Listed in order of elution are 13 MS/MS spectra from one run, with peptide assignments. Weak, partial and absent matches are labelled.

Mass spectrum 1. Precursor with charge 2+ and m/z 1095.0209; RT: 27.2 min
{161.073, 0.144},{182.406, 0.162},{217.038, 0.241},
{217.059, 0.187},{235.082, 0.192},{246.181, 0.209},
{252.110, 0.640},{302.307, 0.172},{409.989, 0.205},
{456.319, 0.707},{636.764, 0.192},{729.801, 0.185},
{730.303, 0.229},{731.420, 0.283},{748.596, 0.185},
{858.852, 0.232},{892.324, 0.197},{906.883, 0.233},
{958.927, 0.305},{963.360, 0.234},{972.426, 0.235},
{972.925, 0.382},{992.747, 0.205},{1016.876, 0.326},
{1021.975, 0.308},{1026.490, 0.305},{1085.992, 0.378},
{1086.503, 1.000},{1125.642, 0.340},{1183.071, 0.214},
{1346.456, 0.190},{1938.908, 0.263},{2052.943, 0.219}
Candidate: HNSYTC(+57.02)EATHK(+27.99)TSTSPIVK
Estimated probability: 60%
Competing matches: HNSYTC(+57.02)EATHKT(+27.99)STSPIVK (15%)
The doubt is over which residue is modified.
Fragment matches under the best match: b2-NH3 at 235.082 | y2 at 246.181 | b2 at 252.110 | y4 at 456.319 | b12(2+) at 729.801 | b12(2+)+i at 730.303 | y7 at 731.420 | b15-NH3(2+) at 858.852 | b7 at 892.324 | b16-H2O(2+) at 906.883 | b8 at 963.360 | b17(2+) at 972.426 | b17(2+)+i at 972.925 | b18(2+) at 1021.975 | y18(2+) at 1026.490 | parent-H2O(2+) at 1085.992 | parent-NH3(2+) at 1086.503 | y10 at 1125.642

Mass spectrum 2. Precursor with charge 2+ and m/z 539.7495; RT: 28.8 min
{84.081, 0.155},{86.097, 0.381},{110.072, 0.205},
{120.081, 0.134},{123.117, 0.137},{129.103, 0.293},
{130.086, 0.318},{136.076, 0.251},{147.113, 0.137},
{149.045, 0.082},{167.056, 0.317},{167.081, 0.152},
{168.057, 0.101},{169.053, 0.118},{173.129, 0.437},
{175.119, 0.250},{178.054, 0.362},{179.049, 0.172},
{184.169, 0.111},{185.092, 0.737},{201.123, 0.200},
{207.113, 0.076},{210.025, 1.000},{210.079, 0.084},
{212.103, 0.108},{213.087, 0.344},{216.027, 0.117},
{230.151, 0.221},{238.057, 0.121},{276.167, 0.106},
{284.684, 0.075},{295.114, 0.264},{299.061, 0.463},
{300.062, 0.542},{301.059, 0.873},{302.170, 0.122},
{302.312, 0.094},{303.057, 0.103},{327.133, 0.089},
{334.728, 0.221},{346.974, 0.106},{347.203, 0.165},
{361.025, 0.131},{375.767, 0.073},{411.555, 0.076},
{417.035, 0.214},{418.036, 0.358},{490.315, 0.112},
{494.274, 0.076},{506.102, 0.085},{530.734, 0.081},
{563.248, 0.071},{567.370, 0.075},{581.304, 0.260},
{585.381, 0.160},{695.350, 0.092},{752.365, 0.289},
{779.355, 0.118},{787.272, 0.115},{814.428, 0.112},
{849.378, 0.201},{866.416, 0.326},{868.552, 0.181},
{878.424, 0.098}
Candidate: (+26.02)-DANGNSFATR
Estimated probability: 80%
Fragment matches: imm. F at 120.081 | y1 at 175.119 | a2 at 185.092 | b2 at 213.087 | y2 at 276.167 | b3 at 327.133 | y3 at 347.203 | y4 at 494.274 | y5 at 581.304 | y6 at 695.350 | y7 at 752.365 | y8-NH3 at 849.378 | y8 at 866.416

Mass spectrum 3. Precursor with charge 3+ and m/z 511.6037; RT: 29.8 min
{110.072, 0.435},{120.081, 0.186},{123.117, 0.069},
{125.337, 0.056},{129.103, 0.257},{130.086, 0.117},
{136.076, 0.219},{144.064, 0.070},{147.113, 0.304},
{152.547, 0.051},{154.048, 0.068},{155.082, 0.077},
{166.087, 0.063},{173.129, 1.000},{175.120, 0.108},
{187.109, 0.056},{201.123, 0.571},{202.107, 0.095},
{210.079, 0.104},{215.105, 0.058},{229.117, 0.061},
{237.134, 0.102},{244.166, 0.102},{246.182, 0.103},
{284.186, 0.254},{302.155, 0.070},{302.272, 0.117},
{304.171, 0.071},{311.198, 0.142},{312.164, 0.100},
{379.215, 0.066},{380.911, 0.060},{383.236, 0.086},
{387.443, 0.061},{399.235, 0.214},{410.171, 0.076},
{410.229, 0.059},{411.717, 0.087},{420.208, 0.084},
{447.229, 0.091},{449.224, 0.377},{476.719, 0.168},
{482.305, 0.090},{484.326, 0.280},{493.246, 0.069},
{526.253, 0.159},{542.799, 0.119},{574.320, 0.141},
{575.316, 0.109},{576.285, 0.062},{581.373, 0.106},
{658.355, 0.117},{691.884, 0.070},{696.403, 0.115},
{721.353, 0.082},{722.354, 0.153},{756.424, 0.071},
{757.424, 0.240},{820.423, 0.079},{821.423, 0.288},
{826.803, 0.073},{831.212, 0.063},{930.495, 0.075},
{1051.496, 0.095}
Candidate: (+26.02)-ERHPGSFDVVHVK
Estimated probability: 60%
Fragment matches: imm. H at 110.072 | imm. F at 120.081 | y1-H2O at 129.103 | y1-NH3 at 130.086 | y1 at 147.113 | y2 at 246.182 | b5(2+) at 302.155 | b2 at 312.164 | y3 at 383.236 | b3 at 449.224 | b8(2+) at 476.719 | y4 at 482.305 | b9(2+) at 526.253 | y10(2+) at 542.799 | y5 at 581.373 | y6 at 696.403 | y8 at 930.495 | b9 at 1051.496

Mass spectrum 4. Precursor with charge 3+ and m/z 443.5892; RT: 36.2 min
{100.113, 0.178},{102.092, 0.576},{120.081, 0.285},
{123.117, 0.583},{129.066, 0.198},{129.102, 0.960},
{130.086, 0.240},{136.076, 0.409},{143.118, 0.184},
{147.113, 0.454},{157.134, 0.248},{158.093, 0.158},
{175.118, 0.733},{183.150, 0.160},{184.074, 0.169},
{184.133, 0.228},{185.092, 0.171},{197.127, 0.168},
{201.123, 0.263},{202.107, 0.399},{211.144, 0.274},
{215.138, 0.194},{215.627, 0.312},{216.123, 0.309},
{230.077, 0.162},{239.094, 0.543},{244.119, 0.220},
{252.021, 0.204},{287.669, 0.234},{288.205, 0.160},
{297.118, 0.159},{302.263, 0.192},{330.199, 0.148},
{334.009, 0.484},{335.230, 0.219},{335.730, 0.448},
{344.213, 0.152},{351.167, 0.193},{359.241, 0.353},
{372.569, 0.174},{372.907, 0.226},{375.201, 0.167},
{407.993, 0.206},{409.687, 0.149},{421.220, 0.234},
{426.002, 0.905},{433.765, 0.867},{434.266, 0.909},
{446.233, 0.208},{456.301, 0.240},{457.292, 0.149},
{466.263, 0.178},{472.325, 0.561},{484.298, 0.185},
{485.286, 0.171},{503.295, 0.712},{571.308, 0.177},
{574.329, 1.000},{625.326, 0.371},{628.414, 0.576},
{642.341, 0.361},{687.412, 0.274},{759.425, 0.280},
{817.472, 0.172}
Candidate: not identified

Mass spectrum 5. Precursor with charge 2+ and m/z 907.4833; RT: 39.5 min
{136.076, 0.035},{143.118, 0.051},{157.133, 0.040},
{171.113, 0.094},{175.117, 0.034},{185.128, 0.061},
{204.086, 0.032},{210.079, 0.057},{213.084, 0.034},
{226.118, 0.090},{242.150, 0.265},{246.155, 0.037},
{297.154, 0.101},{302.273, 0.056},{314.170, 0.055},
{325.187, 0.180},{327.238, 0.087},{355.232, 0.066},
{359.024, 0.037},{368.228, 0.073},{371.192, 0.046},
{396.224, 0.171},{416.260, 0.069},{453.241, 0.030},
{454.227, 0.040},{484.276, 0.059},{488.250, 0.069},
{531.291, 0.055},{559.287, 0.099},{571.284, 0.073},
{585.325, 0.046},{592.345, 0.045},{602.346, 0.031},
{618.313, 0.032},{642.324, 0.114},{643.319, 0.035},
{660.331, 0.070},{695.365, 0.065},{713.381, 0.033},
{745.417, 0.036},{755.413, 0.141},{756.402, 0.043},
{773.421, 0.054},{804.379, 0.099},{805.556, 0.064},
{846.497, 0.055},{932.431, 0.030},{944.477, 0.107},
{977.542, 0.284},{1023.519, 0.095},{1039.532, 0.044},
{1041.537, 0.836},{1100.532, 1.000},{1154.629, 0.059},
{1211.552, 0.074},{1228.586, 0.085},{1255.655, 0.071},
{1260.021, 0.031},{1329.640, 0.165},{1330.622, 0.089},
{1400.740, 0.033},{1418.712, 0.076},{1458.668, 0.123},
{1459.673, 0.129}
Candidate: APQVYTIPPPKEQM(+15.99)AK
Estimated probability: 40%
Fragment matches: imm. Y at 136.076 | b3 at 297.154 | internal-PQV at 325.187 | a4 at 368.228 | b4 at 396.224 | internal-PQVY at 488.250 | a5 at 531.291 | b5 at 559.287 | b6-H2O at 642.324 | b6-NH3 at 643.319 | b6 at 660.331 | a7 at 745.417 | b7-H2O at 755.413 | b7-NH3 at 756.402 | b7 at 773.421 | y8 at 944.477 | y9-CH4SO at 977.542 | y9-H2O at 1023.519 | y9 at 1041.537 | y10 at 1154.629 | y11 at 1255.655 | y12-H2O at 1400.740 | y12 at 1418.712

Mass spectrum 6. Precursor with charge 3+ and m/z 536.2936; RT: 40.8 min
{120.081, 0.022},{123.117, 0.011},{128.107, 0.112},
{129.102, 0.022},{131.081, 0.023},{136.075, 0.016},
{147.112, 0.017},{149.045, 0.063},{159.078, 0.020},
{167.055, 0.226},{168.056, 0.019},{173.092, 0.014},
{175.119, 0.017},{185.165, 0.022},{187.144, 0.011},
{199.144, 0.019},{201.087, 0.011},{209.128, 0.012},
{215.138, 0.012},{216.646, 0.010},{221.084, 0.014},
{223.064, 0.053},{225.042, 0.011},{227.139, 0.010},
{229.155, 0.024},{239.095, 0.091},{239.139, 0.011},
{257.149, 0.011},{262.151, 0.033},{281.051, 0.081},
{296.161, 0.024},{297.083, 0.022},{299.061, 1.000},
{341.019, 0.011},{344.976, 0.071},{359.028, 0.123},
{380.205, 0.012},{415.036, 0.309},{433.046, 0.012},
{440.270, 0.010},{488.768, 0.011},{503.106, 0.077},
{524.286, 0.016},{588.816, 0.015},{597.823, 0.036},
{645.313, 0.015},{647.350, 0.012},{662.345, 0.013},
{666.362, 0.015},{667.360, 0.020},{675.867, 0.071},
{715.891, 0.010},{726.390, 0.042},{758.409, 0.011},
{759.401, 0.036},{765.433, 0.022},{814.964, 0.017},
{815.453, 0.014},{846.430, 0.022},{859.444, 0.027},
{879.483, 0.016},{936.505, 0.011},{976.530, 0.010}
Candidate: (+42.01)-LTGVFAPRPSTGPHK
Estimated probability: 70%
Fragment matches: imm. F at 120.081 | a1 at 128.107 | y1-H2O at 129.102 | y1 at 147.112 | a2 at 229.155 | b2-H2O at 239.139 | b2 at 257.149 | b3-H2O at 296.161 | y9(2+) at 488.768 | y10(2+) at 524.286 | y11-H2O(2+) at 588.816 | y11(2+) at 597.823 | y12(2+) at 647.350 | y13-NH3(2+) at 667.360 | y13(2+) at 675.867 | y14(2+) at 726.390 | y8 at 879.483 | y9 at 976.530

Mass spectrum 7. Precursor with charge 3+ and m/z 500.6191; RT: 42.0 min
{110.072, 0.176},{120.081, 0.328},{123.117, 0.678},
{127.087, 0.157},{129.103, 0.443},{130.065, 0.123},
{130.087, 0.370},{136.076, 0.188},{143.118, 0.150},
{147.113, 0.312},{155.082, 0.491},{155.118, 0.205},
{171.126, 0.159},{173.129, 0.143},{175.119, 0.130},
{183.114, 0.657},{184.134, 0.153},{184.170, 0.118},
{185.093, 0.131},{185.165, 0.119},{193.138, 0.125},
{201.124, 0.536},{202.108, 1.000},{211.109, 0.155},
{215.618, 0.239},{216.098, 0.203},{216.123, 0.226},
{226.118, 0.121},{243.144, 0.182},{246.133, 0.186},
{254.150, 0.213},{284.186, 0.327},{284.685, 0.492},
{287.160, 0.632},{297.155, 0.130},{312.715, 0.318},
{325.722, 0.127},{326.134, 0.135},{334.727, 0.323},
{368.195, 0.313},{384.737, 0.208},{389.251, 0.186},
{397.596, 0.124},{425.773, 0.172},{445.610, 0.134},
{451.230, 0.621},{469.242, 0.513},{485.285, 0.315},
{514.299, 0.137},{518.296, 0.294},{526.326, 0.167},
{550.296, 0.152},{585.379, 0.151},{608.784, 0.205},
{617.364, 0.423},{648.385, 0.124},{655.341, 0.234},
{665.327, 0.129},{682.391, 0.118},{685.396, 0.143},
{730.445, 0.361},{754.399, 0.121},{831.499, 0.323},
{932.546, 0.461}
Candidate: (+26.02)-AGVNTVTTLVENKK
Estimated probability: 90%
Modified residues: an acetaldehyde adduct on the N-terminus | Mass error: -0.0 ppm
Fragment matches: a2 at 127.087 | y1-H2O at 129.103 | y1-NH3 at 130.087 | y1 at 147.113 | b2 at 155.082 | b3 at 254.150 | b4 at 368.195 | y3 at 389.251 | b5-H2O at 451.230 | b5 at 469.242 | y4 at 518.296 | b6-H2O at 550.296 | y5 at 617.364 | y6 at 730.445 | y7 at 831.499 | y8 at 932.546

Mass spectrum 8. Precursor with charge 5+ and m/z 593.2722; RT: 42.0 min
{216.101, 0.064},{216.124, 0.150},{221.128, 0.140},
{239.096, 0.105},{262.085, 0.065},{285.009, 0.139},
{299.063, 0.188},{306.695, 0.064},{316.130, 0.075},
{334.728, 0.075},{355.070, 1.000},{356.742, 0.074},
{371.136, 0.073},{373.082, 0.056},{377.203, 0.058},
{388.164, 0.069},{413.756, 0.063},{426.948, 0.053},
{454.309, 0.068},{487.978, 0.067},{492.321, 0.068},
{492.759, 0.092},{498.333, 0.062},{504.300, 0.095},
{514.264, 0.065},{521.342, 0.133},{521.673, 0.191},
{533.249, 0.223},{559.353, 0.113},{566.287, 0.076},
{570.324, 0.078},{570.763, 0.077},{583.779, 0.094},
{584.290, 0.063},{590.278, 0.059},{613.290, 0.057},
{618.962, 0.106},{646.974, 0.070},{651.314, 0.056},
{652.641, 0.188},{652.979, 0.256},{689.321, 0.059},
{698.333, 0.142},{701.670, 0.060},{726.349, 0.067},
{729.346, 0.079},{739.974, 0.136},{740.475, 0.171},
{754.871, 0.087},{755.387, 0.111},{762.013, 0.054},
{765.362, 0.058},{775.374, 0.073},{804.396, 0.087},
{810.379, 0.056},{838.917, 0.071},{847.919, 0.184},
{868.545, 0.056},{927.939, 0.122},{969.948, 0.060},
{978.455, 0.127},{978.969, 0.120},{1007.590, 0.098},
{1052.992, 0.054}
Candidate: SNWEAGNTFTC(+57.02)SVLHE(+57.02)GLHNHHTEK
Estimated probability: 25%
Competing matches: SNWEAGNTFTC(+57.02)SVLHEGLH(+57.02)NHHTEK (25%); SNWEAGNTFTC(+57.02)SVLH(+57.02)EGLHNHHTEK (20%)
The doubt is over which residue is modified.
Fragment matches under the best match: b3-NH3 at 371.136 | y3 at 377.203 | b3 at 388.164 | y4 at 514.264 | y15(3+) at 618.962 | y5 at 651.314 | y16(3+) at 652.641 | y16(3+)+i at 652.979 | y11-H2O(2+) at 689.321 | y11(2+) at 698.333 | y17(3+) at 701.670 | y12(2+) at 754.871 | y6 at 765.362 | y13(2+) at 804.396 | y14-H2O(2+) at 838.917 | y14(2+) at 847.919 | y15(2+) at 927.939 | y16-NH3(2+) at 969.948 | y16(2+) at 978.455

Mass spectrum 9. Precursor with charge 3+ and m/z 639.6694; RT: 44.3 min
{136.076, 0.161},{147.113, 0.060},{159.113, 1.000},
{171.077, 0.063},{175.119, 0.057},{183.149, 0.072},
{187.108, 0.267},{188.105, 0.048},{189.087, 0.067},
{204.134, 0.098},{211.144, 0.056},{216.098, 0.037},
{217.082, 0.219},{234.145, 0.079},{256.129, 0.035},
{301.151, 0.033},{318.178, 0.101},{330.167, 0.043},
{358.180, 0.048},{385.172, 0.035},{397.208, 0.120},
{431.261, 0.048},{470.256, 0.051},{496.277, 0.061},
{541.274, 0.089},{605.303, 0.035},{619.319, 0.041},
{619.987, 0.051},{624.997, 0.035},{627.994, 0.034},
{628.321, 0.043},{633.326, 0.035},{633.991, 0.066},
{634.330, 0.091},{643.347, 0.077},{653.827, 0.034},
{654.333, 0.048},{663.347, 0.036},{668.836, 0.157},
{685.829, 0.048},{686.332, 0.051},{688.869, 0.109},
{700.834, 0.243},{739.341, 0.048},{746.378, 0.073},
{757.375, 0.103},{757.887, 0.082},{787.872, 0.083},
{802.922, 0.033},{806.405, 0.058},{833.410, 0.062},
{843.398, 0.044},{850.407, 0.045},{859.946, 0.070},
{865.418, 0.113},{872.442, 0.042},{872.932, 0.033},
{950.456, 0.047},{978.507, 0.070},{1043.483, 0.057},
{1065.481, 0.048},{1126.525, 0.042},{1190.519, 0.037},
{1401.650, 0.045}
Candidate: (+42.01)-RNLDIERPTYTNLNR
Estimated probability: 35%
Fragment matches: imm. Y at 136.076 | y1 at 175.119 | b7(2+) at 470.256 | b4 at 541.274 | parent-NH3(3+) at 633.991 | parent-NH3(3+)+i at 634.330 | y11(2+) at 688.869 | y12(2+) at 746.378 | y13(2+) at 802.922 | b13-NH3(2+) at 806.405 | y14(2+) at 859.946 | y8 at 978.507

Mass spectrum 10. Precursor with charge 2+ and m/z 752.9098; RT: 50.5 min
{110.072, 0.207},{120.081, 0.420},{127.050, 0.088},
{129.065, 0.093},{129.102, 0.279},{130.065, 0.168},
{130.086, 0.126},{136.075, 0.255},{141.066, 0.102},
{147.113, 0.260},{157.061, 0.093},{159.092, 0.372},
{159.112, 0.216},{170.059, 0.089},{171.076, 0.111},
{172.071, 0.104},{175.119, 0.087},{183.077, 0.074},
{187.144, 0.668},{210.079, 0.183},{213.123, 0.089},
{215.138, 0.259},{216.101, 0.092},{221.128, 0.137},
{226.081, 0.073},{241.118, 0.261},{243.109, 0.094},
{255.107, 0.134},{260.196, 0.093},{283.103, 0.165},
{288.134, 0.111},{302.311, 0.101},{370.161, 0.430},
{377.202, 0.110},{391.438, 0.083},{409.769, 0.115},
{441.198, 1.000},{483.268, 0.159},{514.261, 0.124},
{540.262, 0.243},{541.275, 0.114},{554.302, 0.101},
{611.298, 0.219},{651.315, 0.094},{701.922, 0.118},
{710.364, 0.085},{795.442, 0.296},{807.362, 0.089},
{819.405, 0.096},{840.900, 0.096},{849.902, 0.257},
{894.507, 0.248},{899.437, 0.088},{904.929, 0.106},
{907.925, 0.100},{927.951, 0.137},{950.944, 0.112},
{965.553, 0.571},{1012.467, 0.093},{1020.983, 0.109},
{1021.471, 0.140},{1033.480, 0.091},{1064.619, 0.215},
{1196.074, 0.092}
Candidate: (+26.02)-VDEAVAVLQAHQAK
Estimated probability: 90%
Modified residues: an acetaldehyde adduct on the N-terminus | Mass error: +0.3 ppm
Fragment matches: imm. H at 110.072 | y1-H2O at 129.102 | y1-NH3 at 130.086 | y1 at 147.113 | a2 at 213.123 | b2 at 241.118 | b3 at 370.161 | b4 at 441.198 | y4 at 483.268 | b5 at 540.262 | y5 at 554.302 | b6 at 611.298 | b7 at 710.364 | y7 at 795.442 | y8 at 894.507 | y9 at 965.553 | y10 at 1064.619

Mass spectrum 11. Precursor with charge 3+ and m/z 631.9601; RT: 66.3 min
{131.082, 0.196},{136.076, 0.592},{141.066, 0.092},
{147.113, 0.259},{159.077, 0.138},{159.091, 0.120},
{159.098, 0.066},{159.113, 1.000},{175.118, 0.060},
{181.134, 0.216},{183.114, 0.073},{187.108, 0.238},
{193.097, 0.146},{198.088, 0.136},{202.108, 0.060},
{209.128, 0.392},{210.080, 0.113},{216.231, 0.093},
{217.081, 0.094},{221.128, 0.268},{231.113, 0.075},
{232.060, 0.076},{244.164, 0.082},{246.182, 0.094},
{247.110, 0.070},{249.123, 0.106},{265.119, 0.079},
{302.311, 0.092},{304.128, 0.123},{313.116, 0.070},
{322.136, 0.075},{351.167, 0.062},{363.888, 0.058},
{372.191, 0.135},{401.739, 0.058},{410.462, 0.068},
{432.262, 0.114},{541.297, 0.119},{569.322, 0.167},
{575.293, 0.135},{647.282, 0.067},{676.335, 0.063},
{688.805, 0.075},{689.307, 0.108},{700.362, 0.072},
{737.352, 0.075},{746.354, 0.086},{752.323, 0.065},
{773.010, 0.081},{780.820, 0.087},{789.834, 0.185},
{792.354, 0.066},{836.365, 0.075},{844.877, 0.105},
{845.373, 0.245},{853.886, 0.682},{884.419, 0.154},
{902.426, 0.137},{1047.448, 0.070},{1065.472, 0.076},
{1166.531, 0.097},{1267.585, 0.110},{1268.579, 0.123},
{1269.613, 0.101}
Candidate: ASGYTFTTYW(+15.99)MHWVK
Estimated probability: 65%
Competing matches: ASGYTFTTYWM(+15.99)HWVK (10%)
The doubt is over which residue is modified.
Fragment matches under the best match: a2 at 131.082 | imm. Y at 136.076 | b2-H2O at 141.066 | y1 at 147.113 | b2 at 159.077 | imm. W at 159.091 | b3-H2O at 198.088 | y2 at 246.182 | y3 at 432.262 | y4 at 569.322 | y5 at 700.362 | y9 at 1267.585 | y9+i at 1268.579

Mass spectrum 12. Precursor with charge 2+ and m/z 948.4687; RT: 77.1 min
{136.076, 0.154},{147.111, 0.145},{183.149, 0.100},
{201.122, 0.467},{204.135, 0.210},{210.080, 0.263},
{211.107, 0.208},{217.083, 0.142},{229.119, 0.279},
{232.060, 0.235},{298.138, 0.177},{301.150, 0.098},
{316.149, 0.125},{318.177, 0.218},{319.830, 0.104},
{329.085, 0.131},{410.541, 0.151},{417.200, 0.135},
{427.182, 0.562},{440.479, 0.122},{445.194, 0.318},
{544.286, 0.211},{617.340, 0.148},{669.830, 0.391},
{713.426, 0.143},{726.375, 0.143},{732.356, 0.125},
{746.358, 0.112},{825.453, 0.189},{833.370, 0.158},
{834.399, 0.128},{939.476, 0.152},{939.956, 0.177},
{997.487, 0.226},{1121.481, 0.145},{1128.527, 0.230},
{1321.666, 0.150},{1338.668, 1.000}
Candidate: (+42.01)-SVSELPIMHQDWLNGK
Estimated probability: 90%
Modified residues: acetylation on the N-terminus | Mass error: -1.0 ppm
Fragment matches: y1 at 147.111 | a2 at 201.122 | y2 at 204.135 | b2-H2O at 211.107 | internal-SE at 217.083 | b2 at 229.119 | b3-H2O at 298.138 | y3-NH3 at 301.150 | b3 at 316.149 | y3 at 318.177 | a4 at 417.200 | b4-H2O at 427.182 | b4 at 445.194 | y5 at 617.340 | y11(2+) at 669.830 | y12(2+) at 726.375 | y6 at 732.356 | y14(2+) at 834.399 | parent-H2O(2+) at 939.476 | parent-NH3(2+) at 939.956 | y8 at 997.487 | y9 at 1128.527 | y11 at 1338.668

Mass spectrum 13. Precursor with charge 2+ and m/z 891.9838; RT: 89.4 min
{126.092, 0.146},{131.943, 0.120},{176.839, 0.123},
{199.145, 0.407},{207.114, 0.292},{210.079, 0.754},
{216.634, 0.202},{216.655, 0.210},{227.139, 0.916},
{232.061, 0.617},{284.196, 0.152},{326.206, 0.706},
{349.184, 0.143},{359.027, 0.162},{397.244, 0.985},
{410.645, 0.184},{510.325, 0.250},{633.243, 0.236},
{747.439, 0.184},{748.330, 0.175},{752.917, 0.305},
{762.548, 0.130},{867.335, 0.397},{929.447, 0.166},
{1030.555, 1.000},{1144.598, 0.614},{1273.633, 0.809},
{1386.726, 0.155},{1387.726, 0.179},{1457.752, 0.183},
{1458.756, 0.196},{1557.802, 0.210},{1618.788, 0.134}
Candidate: (+42.01)-AIVAIENPADVSVISSR
Estimated probability: 85%
Modified residues: acetylation on the N-terminus | Mass error: +0.4 ppm
Fragment matches: a2 at 199.145 | b2 at 227.139 | internal-IVA at 284.196 | b3 at 326.206 | y3 at 349.184 | b4 at 397.244 | b5 at 510.325 | y7 at 747.439 | y10 at 1030.555 | y11 at 1144.598 | y12 at 1273.633 | y13 at 1386.726 | y13+i at 1387.726 | y14 at 1457.752 | y14+i at 1458.756

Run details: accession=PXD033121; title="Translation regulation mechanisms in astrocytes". Origin (species): Mus musculus. Astrocyte polyribosome-associated proteins were identified by translating ribosome affinity purification (anti-GFP pull-down) from brains of BacTRAP mice expressing eGFP-tagged ribosomal protein L10a in astrocytes (Aldh1l1 promoter). Wild-type mouse brains processed the same way serve as negative controls; five biological replicates per genotype. Proteolysis was carried out with trypsin. Acquisition details: instrument Q Exactive HF, fragmentation HCD.